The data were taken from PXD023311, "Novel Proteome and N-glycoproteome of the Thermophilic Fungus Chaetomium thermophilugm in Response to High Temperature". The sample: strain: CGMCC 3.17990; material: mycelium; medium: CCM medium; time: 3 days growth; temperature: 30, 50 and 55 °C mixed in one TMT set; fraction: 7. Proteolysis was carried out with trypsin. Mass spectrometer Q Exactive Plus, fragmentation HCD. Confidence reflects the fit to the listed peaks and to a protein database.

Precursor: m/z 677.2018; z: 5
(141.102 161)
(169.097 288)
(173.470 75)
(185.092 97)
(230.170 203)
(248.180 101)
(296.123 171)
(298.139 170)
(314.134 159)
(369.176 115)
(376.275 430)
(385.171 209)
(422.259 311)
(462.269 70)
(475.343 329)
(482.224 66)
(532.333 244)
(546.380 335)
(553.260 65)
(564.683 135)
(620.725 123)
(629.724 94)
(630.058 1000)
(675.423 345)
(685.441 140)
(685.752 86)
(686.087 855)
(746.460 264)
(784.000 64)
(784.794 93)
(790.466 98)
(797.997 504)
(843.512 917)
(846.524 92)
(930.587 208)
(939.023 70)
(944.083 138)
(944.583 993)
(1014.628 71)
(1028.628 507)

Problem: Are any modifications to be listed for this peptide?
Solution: Modified: yes (a TMT 6/10/11-plex tag on the N-terminus, a TMT 6/10/11-plex tag on K1, a TMT 6/10/11-plex tag on K6 and a TMT 6/10/11-plex tag on K24).

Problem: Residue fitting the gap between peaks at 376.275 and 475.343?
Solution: The interval measures 99.068 and matches valine (V), residue mass 99.068.

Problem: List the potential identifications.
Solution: [+229.1629]-K[+229.1629]QPAEK[+229.1629]PQPPVPAPSEAVPAEAVK[+229.1629]
Estimated probability: 99%

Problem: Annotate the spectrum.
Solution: y1 (376.275), y2 (475.343), y3 (546.380), y4 (675.423), y5 (746.460), y6 (843.512), y6^2 (422.259), b6^2 (685.441), b8^2 (797.997), b8^3 (532.333), b9^2 (846.524), b9^3 (564.683), b11^2 (944.583), b11^3 (630.058), b13^2 (1028.628), b13^3 (686.087), b16^3 (790.466), int PA-28 (141.102), int PA (169.097), int PS (185.092), int PSE-18 (296.123), int PAE (298.139), int PSE (314.134), int PAEA (369.176), int APSE (385.171), int PPVPA (462.269), int PAPSE (482.224), int PAPSEA (553.260), whole tag (230.170)

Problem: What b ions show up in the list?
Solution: b6, b8, b9, b11, b13 and b16.

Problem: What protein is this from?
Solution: Mitochondrial intermembrane space import and assembly protein 40 (CTHT_0064920, G0SG38, Chaetomium thermophilum), residues 115 to 138.

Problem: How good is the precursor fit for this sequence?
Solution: Expected m/z 677.2041; deviation -3.5 ppm.